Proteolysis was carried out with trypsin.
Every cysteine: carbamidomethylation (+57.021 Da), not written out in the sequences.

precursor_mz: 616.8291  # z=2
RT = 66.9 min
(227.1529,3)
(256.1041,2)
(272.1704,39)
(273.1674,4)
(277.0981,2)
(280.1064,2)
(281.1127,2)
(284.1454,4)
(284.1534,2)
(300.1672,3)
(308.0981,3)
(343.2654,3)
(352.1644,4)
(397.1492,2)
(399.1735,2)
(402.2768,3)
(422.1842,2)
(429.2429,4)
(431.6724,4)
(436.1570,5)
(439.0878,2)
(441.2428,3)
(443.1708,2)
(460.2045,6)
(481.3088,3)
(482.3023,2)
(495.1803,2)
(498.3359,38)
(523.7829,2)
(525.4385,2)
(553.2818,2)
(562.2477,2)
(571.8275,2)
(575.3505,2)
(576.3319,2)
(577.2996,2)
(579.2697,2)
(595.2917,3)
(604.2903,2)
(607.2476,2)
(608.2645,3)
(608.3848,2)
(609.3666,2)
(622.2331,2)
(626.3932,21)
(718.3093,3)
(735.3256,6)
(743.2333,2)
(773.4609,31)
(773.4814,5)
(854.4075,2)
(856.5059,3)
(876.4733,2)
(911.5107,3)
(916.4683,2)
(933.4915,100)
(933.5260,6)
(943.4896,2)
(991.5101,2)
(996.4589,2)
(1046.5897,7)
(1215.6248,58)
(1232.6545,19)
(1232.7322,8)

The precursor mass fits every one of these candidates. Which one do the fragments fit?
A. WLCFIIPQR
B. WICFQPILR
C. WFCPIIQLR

Best fit: B
Matched b and y ions stand at 6 for A, 8 for B and 1 for C.

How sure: 99%
Peak labels:
mz,ion
498.3359,y4
626.3932,y5
773.4609,y6
933.4915,y7
1046.5897,y8
523.7829,y8^2
300.1672,b2
460.2045,b3
735.3256,b5
481.3088,y4-17
609.3666,y5-17
916.4683,y7-17
272.1704,a2
1232.6545,p